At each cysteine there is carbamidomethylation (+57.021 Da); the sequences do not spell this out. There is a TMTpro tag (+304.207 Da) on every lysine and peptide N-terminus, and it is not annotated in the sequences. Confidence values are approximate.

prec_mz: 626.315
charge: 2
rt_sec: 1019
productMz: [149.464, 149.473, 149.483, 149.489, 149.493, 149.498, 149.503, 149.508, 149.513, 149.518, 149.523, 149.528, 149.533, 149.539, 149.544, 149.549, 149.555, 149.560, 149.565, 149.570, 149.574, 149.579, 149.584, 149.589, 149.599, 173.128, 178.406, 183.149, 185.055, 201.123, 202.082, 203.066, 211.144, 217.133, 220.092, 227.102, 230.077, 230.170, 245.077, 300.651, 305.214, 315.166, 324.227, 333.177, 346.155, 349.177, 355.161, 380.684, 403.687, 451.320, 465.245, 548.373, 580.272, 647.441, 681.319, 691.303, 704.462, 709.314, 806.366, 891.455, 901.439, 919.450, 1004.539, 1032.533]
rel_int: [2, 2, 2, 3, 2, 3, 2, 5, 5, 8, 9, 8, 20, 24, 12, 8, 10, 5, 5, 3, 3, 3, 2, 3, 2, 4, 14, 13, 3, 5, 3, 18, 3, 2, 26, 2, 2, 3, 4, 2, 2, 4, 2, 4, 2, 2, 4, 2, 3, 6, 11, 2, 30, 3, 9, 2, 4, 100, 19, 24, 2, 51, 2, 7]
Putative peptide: CDEPILSN (very strong, 99%)
Modified residues: only the fixed ones
Formula: C46[13C]7H87N11[15N]2O19S
Calculated mass: 1250.6137 Da
Matched intensity: 63%
Backbone bonds with an ion: 6 of 7
Protein: Phosphatidylethanolamine-binding protein 1 (PEBP1, P30086)
Residues: 133-140
Organism: Homo sapiens
Observed mass: 1250.615 Da
Cleavage: one end was not made by the enzyme
Stretches of unproven order: S7-N8
Ion assignments: int(LS-CO) (173.128), int(PI-CO) (183.149), int(LS) (201.123), y2-H2O (202.082), y2-NH3 (203.066), int(PI) (211.144), y2 (220.092), int(EP) (227.102), int(DE) (245.077), intact tag (305.214), y3-H2O (315.166), int(PIL) (324.227), y3 (333.177), b1 (465.245), b2 (580.272), a3 (681.319), b3-H2O (691.303), b3 (709.314), b4 (806.366), a5 (891.455), b5-H2O (901.439), b5 (919.450), a6 (1004.539), b6 (1032.533)

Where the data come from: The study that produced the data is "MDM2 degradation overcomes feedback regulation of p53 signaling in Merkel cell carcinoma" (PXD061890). Sample source (organism): Homo sapiens. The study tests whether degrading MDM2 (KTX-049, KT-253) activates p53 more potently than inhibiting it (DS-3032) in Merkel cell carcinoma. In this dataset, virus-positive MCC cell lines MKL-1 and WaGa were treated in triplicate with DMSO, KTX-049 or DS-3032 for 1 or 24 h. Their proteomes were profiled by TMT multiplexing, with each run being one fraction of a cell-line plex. The peptides result from digestion with trypsin. Peptides were fragmented with HCD and the spectra were recorded on Orbitrap Fusion Lumos.